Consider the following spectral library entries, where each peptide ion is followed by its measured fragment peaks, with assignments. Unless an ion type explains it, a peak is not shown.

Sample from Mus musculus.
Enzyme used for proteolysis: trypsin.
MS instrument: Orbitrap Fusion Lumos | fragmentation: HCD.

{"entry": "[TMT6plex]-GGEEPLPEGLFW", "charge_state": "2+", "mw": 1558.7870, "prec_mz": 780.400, "mass_to_charge": [120.081, 159.092, 171.113, 183.149, 199.107, 205.097, 211.144, 227.102, 230.170, 266.113, 284.124, 287.191, 344.213, 352.165, 397.208, 445.260, 473.255, 494.261, 574.303, 584.287, 602.297, 699.350, 784.439, 794.422, 812.434, 1010.538, 1038.529, 1077.540, 1095.549, 1180.637, 1208.638], "abundance": [15, 7, 2, 4, 16, 20, 3, 29, 17, 2, 63, 5, 5, 16, 9, 10, 27, 2, 20, 2, 73, 51, 64, 6, 100, 4, 12, 3, 28, 7, 3], "annotation": ["immonium F", "immonium W", "internal-GL", "internal-PL-CO", "internal-EP-CO", "y1", "internal-PL", "internal-EP", "intact tag", "internal-PEG-H2O", "internal-PEG", "b1", "b2", "y2", "internal-LPEG", "a3", "b3", "internal-PLPEG", "a4", "b4-H2O", "b4", "b5", "a6", "b6-H2O", "b6", "a8", "b8", "b9-H2O", "b9", "a10", "b10"]}
How sure: 0.99

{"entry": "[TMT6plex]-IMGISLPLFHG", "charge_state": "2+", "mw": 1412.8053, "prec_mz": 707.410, "mass_to_charge": [110.071, 120.081, 183.149, 195.087, 211.144, 213.098, 230.170, 257.139, 285.134, 315.259, 342.156, 343.254, 358.212, 360.167, 446.299, 474.295, 503.321, 531.316, 570.303, 616.405, 644.400, 703.436, 713.421, 731.432, 816.521, 826.505, 844.516, 941.569, 1026.656, 1054.652], "abundance": [17, 8, 11, 7, 11, 68, 33, 9, 18, 15, 2, 26, 4, 13, 2, 19, 2, 43, 7, 18, 46, 9, 49, 100, 16, 38, 58, 6, 6, 12], "annotation": ["immonium H", "immonium F", "internal-LP-CO", "y2-H2O", "internal-LP", "y2", "intact tag", "internal-FH-CO", "internal-FH", "a1", "y3-H2O", "b1", "internal-PLF", "y3", "a2", "b2", "a3", "b3", "y5", "a4", "b4", "a5", "b5-H2O", "b5", "a6", "b6-H2O", "b6", "b7", "a8", "b8"]}
How sure: 0.99

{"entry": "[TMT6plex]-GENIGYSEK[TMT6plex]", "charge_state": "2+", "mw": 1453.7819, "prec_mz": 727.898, "mass_to_charge": [136.076, 230.170, 287.191, 376.275, 388.239, 416.233, 502.282, 505.319, 530.277, 592.348, 615.365, 643.362, 700.383, 719.384, 755.413, 812.435, 835.450, 863.443, 925.519, 950.476, 1039.563, 1051.524, 1061.506, 1079.524, 1168.608], "abundance": [4, 100, 9, 29, 13, 26, 13, 11, 42, 21, 30, 20, 22, 6, 10, 35, 15, 18, 9, 15, 9, 6, 5, 11, 4], "annotation": ["immonium Y", "intact tag", "b1", "y1", "a2", "b2", "a3", "y2", "b3", "y3", "a4", "b4", "b5", "parent-NH3++", "y4", "y5", "a6", "b6", "y6", "b7", "y7", "a8", "b8-H2O", "b8", "y8"]}
How sure: 0.99